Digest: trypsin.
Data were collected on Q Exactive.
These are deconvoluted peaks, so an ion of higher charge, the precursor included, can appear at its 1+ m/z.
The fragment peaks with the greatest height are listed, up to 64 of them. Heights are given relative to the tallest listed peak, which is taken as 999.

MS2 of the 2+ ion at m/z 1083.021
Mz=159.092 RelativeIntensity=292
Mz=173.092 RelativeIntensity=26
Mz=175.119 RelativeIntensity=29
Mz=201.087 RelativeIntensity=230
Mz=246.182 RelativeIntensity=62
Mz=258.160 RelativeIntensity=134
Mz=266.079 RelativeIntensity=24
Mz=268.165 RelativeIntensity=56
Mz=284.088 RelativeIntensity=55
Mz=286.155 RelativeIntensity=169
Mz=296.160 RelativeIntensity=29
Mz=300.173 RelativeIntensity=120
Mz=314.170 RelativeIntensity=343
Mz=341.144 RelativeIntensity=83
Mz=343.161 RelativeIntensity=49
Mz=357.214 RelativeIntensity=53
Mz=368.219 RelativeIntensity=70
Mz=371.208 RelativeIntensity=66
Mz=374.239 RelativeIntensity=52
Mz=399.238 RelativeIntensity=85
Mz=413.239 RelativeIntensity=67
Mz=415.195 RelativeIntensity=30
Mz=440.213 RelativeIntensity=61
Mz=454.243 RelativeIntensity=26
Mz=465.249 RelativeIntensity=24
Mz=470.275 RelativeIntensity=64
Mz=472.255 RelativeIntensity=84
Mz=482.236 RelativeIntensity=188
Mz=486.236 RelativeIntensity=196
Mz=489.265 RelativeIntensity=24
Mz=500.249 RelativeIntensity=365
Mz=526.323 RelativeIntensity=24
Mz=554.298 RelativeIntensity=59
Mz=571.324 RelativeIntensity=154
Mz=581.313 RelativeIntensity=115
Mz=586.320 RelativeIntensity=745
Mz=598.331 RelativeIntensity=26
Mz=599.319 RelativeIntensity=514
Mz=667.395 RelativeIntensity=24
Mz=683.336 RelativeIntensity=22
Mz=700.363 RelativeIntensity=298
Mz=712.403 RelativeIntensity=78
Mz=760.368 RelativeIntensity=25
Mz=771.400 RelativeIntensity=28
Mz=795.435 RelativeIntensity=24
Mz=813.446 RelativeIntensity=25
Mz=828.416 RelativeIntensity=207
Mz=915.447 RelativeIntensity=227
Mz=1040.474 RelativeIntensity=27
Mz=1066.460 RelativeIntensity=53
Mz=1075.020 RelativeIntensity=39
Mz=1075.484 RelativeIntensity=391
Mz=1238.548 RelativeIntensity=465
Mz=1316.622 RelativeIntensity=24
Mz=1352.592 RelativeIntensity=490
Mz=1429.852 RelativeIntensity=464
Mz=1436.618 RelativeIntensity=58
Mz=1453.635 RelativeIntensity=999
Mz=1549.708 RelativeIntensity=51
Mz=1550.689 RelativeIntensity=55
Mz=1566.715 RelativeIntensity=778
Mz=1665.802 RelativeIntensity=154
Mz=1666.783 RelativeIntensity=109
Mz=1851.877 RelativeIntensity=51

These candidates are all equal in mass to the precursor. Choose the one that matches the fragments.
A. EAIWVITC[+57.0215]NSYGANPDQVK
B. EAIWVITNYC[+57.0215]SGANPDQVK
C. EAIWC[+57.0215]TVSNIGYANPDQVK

Answer: B (EAIWVITNYC[+57.0215]SGANPDQVK).

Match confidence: 99%
Peak annotations: y(2) (246.182); y(3) (374.239); y(4) (489.265); y(5) (586.320); y(6) (700.363); y(7) (771.400); y(8) (828.416); y(9) (915.447); y(10) (1075.484); y(11) (1238.548); y(12) (1352.592); y(13) (1453.635); y(14) (1566.715); y(15) (1665.802); y(16) (1851.877); b(2) (201.087); b(3) (314.170); b(4) (500.249); b(5) (599.319); b(6) (712.403); b(7) (813.446); y(3)-NH3 (357.214); y(6)-NH3 (683.336); y(13)-NH3 (1436.618); y(14)-NH3 (1549.708); b(3)-H2O (296.160); b(4)-H2O (482.236); b(5)-H2O (581.313); b(7)-H2O (795.435); a(2) (173.092); a(4) (472.255); a(5) (571.324); int(WV-CO) (258.160); int(WV) (286.155); int(IW) (300.173); int(PDQ) (341.144); int(DQV) (343.161); int(AIW) (371.208); int(IWV) (399.238); int(PDQV) (440.213); int(AIWV) (470.275); immonium W (159.092)